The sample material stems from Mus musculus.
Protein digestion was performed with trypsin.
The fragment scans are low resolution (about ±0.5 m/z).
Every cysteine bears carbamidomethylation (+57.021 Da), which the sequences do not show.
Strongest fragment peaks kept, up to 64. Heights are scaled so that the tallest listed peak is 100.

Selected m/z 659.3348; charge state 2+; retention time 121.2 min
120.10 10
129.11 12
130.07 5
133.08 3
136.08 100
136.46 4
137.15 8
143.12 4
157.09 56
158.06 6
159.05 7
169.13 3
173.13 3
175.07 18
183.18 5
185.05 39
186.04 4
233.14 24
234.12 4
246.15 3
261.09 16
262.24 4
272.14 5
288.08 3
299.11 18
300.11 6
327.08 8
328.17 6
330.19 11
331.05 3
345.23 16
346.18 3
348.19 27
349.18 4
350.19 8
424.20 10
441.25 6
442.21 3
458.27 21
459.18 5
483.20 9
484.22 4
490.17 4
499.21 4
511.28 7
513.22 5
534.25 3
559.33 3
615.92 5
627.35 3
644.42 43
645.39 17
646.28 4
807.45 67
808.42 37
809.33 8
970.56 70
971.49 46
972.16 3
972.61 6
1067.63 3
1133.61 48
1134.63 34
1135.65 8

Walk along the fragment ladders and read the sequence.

Precursor at m/z 659.3348 and 2+, hence neutral mass 1316.655 Da.

y ions, from the C-terminus, starting at water plus a proton (19.018):
y1 175.07: +156.05 = R
y2 288.08: +113.01 = L/I
y3 345.23: +57.15 = G
y4 458.27: +113.04 = L/I
y5 644.42: +186.15 = W
y6 807.45: +163.03 = Y
y7 970.56: +163.11 = Y
y8 1133.61: +163.05 = Y
Step from the last y ion to MH+: 184.05 = tentatively A + L/I, or P + S, order unknown

b series, read from the N-terminus, starting from a proton (1.007):
b2 185.05: +184.04 = tentatively A + L/I, or P + S, order unknown
b3 348.19: +163.14 = Y
b4 511.28: +163.09 = Y

Sequence with mass gaps: [184.04 Da]YYYWLGLR. Read L as L or I.

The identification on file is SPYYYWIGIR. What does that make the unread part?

SP weighs 184.085, for the gap of 184.04.
Total: 1316.655 Da calculated, 1316.655 Da from the precursor.

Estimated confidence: 99%
Peak identities: 175.07 y1 +R, 288.08 y2 +I, 345.23 y3 +G, 458.27 y4 +I, 644.42 y5 +W, 807.45 y6 +Y, 970.56 y7 +Y, 1133.61 y8 +Y, 615.92 y9++ +P, 185.05 b2 +SP, 348.19 b3 +Y, 511.28 b4 +Y, 441.25 y4-NH3, 627.35 y5-NH3, 330.19 b3-H2O, 157.09 a2, 483.20 a4, 136.08 Y immonium, 159.05 W immonium, 459.18 y4 M+1, 645.39 y5 M+1, 808.42 y6 M+1, 971.49 y7 M+1, 1134.63 y8 M+1